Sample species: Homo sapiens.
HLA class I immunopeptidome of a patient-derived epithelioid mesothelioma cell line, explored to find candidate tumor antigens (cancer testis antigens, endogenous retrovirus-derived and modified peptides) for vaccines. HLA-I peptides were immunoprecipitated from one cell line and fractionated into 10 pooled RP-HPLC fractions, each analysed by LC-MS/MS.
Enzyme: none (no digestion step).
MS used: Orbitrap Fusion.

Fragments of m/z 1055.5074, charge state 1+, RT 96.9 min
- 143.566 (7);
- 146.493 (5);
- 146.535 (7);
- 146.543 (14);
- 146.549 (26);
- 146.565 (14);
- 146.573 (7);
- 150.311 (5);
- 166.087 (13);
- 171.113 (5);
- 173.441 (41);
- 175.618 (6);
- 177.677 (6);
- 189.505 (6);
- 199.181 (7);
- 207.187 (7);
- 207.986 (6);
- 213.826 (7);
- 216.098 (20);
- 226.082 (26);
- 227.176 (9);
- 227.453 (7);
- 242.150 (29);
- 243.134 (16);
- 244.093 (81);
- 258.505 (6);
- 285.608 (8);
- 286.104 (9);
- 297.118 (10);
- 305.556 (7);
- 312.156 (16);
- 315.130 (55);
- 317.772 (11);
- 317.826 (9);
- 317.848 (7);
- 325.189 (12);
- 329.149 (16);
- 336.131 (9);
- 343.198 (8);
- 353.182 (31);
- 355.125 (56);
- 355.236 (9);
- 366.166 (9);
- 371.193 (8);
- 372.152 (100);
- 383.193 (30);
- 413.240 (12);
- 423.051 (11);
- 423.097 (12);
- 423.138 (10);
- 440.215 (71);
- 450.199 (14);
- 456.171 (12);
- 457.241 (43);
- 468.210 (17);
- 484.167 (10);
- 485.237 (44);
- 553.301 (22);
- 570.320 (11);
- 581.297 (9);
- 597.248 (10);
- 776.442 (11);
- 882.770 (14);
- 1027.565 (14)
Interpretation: NEAGLLEYF 99%
Mods: none
Elemental formula: C49H70N10O16
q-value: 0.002
Order not fixed by the main ion series: N1-E2, L6-E7
Assignments:
- 143.566 (7) (unknown);
- 146.493 (5) (unknown);
- 146.535 (7) (unknown);
- 146.543 (14) (unknown);
- 146.549 (26) (unknown);
- 146.565 (14) (unknown);
- 146.573 (7) (unknown);
- 150.311 (5) (unknown);
- 166.087 (13) (y1);
- 171.113 (5) (unknown);
- 173.441 (41) (unknown);
- 175.618 (6) (unknown);
- 177.677 (6) (unknown);
- 189.505 (6) (unknown);
- 199.181 (7) (unknown);
- 207.187 (7) (unknown);
- 207.986 (6) (unknown);
- 213.826 (7) (unknown);
- 216.098 (20) (a2);
- 226.082 (26) (unknown);
- 227.176 (9) (unknown);
- 227.453 (7) (unknown);
- 242.150 (29) (int(AGL));
- 243.134 (16) (unknown);
- 244.093 (81) (b2);
- 258.505 (6) (unknown);
- 285.608 (8) (unknown);
- 286.104 (9) (unknown);
- 297.118 (10) (unknown);
- 305.556 (7) (unknown);
- 312.156 (16) (unknown);
- 315.130 (55) (b3);
- 317.772 (11) (unknown);
- 317.826 (9) (unknown);
- 317.848 (7) (unknown);
- 325.189 (12) (unknown);
- 329.149 (16) (y2);
- 336.131 (9) (unknown);
- 343.198 (8) (unknown);
- 353.182 (31) (unknown);
- 355.125 (56) (b4-NH3);
- 355.236 (9) (int(AGLL));
- 366.166 (9) (unknown);
- 371.193 (8) (int(EAGL));
- 372.152 (100) (b4);
- 383.193 (30) (unknown);
- 413.240 (12) (int(GLLE));
- 423.051 (11) (unknown);
- 423.097 (12) (unknown);
- 423.138 (10) (unknown);
- 440.215 (71) (unknown);
- 450.199 (14) (unknown);
- 456.171 (12) (unknown);
- 457.241 (43) (a5);
- 468.210 (17) (b5-NH3);
- 484.167 (10) (unknown);
- 485.237 (44) (b5);
- 553.301 (22) (unknown);
- 570.320 (11) (unknown);
- 581.297 (9) (b6-NH3);
- 597.248 (10) (unknown);
- 776.442 (11) (unknown);
- 882.770 (14) (unknown);
- 1027.565 (14) (unknown)